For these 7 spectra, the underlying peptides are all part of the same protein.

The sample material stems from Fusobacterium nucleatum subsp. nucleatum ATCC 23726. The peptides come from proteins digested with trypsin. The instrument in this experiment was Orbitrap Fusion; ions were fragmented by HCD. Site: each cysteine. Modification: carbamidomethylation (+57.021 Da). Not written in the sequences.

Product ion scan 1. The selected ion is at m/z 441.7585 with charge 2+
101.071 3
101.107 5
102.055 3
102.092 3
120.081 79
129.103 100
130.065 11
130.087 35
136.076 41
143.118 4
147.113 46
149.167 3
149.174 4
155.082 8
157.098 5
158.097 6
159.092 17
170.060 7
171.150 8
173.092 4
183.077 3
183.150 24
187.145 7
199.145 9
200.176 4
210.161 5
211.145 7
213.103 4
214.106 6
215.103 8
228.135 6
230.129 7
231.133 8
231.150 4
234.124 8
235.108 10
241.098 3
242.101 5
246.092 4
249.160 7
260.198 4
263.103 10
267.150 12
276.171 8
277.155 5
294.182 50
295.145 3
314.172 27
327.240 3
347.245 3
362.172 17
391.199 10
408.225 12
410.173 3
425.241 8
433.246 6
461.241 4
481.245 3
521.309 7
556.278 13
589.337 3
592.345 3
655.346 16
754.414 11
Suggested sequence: KVVDFFK [confident]
Peak assignments:
101.107	a1
120.081	imm(F)
129.103	y1-H2O
130.087	y1-NH3
147.113	y1
200.176	a2
210.161	b2-H2O
211.145	b2-NH3
276.171	y2-H2O
277.155	y2-NH3
294.182	y2
314.172	internal-VVD
327.240	b3
362.172	internal-VDF
410.173	internal-DFF
425.241	b4-NH3
433.246	prec-NH3++
461.241	internal-VVDF
556.278	y4
589.337	b5
655.346	y5
754.414	y6

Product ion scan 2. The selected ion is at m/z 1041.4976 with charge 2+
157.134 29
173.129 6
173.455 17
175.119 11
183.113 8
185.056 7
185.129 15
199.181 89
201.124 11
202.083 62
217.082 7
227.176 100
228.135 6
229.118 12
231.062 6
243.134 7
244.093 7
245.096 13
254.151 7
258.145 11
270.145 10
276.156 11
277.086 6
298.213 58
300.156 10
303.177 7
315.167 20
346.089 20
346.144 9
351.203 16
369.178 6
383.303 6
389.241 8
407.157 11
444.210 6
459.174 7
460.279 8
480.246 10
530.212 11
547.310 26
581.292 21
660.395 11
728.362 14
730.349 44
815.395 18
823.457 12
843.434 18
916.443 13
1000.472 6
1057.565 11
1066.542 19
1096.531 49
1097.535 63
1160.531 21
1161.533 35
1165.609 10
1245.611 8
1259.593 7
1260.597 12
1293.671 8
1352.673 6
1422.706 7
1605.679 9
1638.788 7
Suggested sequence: SNIESEEQVNEYISAIEK [confident]
Peak assignments:
185.056	b2-NH3
202.083	b2
258.145	y2-H2O
276.156	y2
315.167	b3
389.241	y3
407.157	internal-NEY
444.210	b4
460.279	y4
547.310	y5
660.395	y6
823.457	y7
1066.542	y9
1165.609	y10
1293.671	y11
1422.706	y12
1638.788	y14
Probable second peptide in the scan: LIAIDDDYPM[Oxidation]TSFTEGFK [z=2] - b2 227.176, b3 298.213, y3 351.203, y4 480.246, y5 581.292, y6 728.362, y7 815.395, y8 916.443, y10 1160.531

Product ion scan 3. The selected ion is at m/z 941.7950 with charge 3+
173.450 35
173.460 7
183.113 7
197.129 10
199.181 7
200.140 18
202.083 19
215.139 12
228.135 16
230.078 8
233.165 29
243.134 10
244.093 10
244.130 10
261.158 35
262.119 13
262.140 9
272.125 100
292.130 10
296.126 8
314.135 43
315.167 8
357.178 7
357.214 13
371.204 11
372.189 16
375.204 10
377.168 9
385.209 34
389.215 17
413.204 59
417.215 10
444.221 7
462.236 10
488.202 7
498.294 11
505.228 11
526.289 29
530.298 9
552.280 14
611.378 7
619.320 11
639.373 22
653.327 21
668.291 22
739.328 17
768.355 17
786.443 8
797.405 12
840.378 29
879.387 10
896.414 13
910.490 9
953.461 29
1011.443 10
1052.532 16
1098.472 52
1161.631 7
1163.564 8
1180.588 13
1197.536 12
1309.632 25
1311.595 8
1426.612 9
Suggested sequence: AAEIPTDVILFNIDNVSDQDTYQNK [confident]
Peak assignments:
244.130	a3
261.158	y2
272.125	b3
296.126	internal-PTD-H2O
314.135	internal-PTD
357.214	a4
371.204	y3-H2O
372.189	y3-NH3
375.204	internal-LFN
385.209	b4
389.215	y3
413.204	internal-PTDV
526.289	internal-PTDVI
552.280	y4
639.373	internal-PTDVIL
653.327	y5
768.355	y6
797.405	b8
879.387	y7-NH3
896.414	y7
910.490	b9
1011.443	y8
1098.472	y9
1197.536	y10
1311.595	y11
1426.612	y12

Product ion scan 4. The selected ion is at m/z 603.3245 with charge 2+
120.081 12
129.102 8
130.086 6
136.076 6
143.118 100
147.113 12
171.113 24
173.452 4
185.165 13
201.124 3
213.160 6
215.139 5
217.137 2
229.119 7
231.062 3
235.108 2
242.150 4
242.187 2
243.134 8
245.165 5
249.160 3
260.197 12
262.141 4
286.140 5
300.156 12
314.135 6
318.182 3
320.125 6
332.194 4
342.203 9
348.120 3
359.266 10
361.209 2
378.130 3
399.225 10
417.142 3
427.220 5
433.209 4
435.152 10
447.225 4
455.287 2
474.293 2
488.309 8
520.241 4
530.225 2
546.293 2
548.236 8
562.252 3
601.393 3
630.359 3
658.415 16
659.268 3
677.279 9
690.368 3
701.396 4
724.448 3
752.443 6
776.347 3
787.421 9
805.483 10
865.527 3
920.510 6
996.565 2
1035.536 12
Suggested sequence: GIDDFGLEVLK [confident]
Peak assignments:
120.081	imm(F)
129.102	y1-H2O
130.086	y1-NH3
143.118	a2
147.113	y1
171.113	b2
185.165	internal-VL-CO
201.124	internal-ID-CO
213.160	internal-VL
215.139	internal-LE-CO
229.119	internal-ID
231.062	internal-DD
242.187	y2-H2O
243.134	internal-LE
260.197	y2
286.140	b3
300.156	internal-GLE
318.182	internal-FGL
320.125	internal-DFG
342.203	internal-LEV
359.266	y3
378.130	internal-DDF
399.225	internal-GLEV
433.209	internal-DFGL
435.152	internal-DDFG
447.225	internal-FGLE
455.287	internal-LEVL
488.309	y4
520.241	a5
530.225	b5-H2O
548.236	b5
601.393	y5
658.415	y6
805.483	y7
920.510	y8
1035.536	y9

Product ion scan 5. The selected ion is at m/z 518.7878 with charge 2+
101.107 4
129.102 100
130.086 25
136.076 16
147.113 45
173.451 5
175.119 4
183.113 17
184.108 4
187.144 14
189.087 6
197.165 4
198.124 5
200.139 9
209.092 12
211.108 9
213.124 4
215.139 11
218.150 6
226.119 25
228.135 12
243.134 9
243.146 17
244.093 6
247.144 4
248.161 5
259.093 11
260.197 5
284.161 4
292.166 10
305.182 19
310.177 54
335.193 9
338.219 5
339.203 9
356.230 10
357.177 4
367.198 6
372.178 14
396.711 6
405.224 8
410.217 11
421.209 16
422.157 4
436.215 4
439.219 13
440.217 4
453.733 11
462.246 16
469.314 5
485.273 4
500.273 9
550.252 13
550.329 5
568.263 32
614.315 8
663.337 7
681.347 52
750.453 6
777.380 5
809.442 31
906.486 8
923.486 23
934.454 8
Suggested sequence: INKIEEYK [confident]
Peak assignments:
101.107	imm(K)
129.102	y1-H2O
130.086	y1-NH3
136.076	imm(Y)
147.113	y1
200.139	a2
211.108	b2-NH3
215.139	internal-IE-CO
228.135	b2
243.134	internal-IE
243.146	internal-NK
259.093	internal-EE
292.166	y2-H2O
310.177	y2
338.219	b3-H2O
339.203	b3-NH3
356.230	b3
372.178	internal-IEE
396.711	y6-NH3++
405.224	y6++
421.209	y3-H2O
422.157	internal-EEY
439.219	y3
453.733	y7-NH3++
462.246	y7++
469.314	b4
485.273	internal-NKIE
500.273	internal-KIEE
550.252	y4-H2O
568.263	y4
663.337	y5-H2O
681.347	y5
809.442	y6
923.486	y7

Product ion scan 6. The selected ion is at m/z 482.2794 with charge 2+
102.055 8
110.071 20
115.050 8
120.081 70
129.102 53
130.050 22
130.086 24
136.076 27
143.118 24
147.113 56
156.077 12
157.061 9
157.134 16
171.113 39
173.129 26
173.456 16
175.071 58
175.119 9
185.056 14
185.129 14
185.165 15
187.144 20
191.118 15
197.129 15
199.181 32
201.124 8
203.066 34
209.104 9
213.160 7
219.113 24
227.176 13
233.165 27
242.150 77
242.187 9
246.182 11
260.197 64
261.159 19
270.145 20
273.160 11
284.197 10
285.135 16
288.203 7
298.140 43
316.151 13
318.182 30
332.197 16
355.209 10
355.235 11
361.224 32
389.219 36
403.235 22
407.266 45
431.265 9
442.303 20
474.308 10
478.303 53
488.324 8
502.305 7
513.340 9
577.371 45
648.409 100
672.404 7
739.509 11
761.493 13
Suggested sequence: DSIAVAFLK [confident]
Peak assignments:
120.081	imm(F)
129.102	y1-H2O
130.086	y1-NH3
143.118	internal-AV-CO
147.113	y1
157.134	internal-IA-CO
171.113	internal-AV
173.129	internal-SI-CO
175.071	a2
185.056	b2-H2O
185.129	internal-IA
191.118	internal-AF-CO
201.124	internal-SI
203.066	b2
219.113	internal-AF
233.165	internal-FL-CO
242.150	internal-AVA
242.187	y2-H2O
260.197	y2
261.159	internal-FL
284.197	internal-IAV
298.140	b3-H2O
316.151	b3
318.182	internal-VAF
332.197	internal-AFL
355.235	internal-IAVA
389.219	internal-AVAF
407.266	y3
431.265	internal-VAFL
478.303	y4
577.371	y5
648.409	y6
761.493	y7

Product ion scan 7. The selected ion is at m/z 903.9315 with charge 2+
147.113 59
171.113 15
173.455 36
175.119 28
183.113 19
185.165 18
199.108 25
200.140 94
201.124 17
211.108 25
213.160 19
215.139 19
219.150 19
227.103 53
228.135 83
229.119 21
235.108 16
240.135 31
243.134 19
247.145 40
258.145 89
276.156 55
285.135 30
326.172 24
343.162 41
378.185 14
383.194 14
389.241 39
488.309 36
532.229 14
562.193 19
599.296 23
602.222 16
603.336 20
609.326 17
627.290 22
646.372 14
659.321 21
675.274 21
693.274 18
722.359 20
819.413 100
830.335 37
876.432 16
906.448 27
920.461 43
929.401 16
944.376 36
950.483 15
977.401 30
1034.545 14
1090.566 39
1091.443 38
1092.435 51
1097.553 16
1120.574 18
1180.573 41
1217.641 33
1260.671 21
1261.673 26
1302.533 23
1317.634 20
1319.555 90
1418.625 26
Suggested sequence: NLDFHSDDFLDVIEK [confident]
Peak assignments:
147.113	y1
185.165	internal-VI-CO
200.140	a2
201.124	internal-LD-CO
211.108	b2-NH3
213.160	internal-VI
215.139	internal-IE-CO
228.135	b2
229.119	internal-LD
243.134	internal-IE
258.145	y2-H2O
276.156	y2
285.135	internal-FH
343.162	b3
389.241	y3
488.309	y4
599.296	a5
603.336	y5
627.290	b5
659.321	y11++
944.376	b8
1091.443	b9
1180.573	y10
1302.533	b11-NH3
1317.634	y11
1319.555	b11
1418.625	b12
Probable second peptide in the scan: ICSENAIFGQPEVGLGITPGFGGTQR [z=3] - y1 175.119, b6 675.274, y7 722.359, y8 819.413, y9 920.461, y11 1090.566, y13 1260.671

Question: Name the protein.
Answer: ATP--cob(I)alamin adenosyltransferase (HMPREF0397_1337, D5RDQ2).

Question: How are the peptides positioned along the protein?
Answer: KVVDFFK (99-105), AAEIPTDVILFNIDNVSDQDTYQNK (120-144), DSIAVAFLK (145-153), NLDFHSDDFLDVIEK (202-216), GIDDFGLEVLK (475-485), INKIEEYK (995-1002), SNIESEEQVNEYISAIEK (1211-1228).

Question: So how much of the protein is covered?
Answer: 7% of the sequence (93 out of 1250 residues).